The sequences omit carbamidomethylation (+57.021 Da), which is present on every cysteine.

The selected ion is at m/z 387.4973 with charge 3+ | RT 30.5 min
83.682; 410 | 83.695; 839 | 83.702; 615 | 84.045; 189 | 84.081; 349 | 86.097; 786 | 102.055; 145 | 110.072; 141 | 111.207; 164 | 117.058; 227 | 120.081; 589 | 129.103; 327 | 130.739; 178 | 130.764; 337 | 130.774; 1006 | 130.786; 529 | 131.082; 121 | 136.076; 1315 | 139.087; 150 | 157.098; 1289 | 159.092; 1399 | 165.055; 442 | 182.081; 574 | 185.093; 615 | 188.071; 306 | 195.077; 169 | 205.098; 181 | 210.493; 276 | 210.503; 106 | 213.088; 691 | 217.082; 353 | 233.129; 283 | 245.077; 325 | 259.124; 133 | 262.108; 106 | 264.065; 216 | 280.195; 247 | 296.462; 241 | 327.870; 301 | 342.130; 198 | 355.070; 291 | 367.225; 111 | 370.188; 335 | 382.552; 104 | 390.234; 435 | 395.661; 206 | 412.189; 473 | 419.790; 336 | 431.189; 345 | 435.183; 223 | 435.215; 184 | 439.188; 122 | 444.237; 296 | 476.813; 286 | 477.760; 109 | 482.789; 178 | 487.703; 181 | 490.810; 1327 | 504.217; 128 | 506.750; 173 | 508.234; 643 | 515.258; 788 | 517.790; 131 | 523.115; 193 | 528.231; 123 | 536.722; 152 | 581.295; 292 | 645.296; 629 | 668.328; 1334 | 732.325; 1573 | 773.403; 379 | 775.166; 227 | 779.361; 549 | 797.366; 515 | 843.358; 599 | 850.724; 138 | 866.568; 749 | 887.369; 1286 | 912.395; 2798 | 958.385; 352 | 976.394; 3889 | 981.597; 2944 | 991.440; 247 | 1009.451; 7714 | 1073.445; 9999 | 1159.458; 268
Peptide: SPDESHRM[+15.9949]W
Assignment confidence: 99%
Alternatives: none
PTMs: oxidation on M8; Calculated monoisotopic mass: 1159.4717 Da; Precursor error: -1.4 ppm; Precursor neutral mass: 1159.470 Da; Order not fixed by the main ion series: R7-M8
Peak labels: 205.098 (y1); 508.234 (y3); 645.296 (y4); 732.325 (y5); 431.189 (y6^2); 976.394 (y7); 1073.445 (y8); 185.093 (b2); 444.237 (y3-CH4SO); 581.295 (y4-CH4SO); 668.328 (y5-CH4SO); 797.366 (y6-CH4SO); 843.358 (y6-H2O); 912.395 (y7-CH4SO); 958.385 (y7-H2O); 1009.451 (y8-CH4SO); 157.098 (a2); 342.130 (internal PDE); 84.045 (immonium E-H2O); 102.055 (immonium E); 110.072 (immonium H); 159.092 (immonium W)

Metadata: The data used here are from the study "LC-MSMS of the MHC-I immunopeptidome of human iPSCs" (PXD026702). The sample originates from Homo sapiens. Undigested sample; no protease applied. The measurements were made on Q Exactive HF.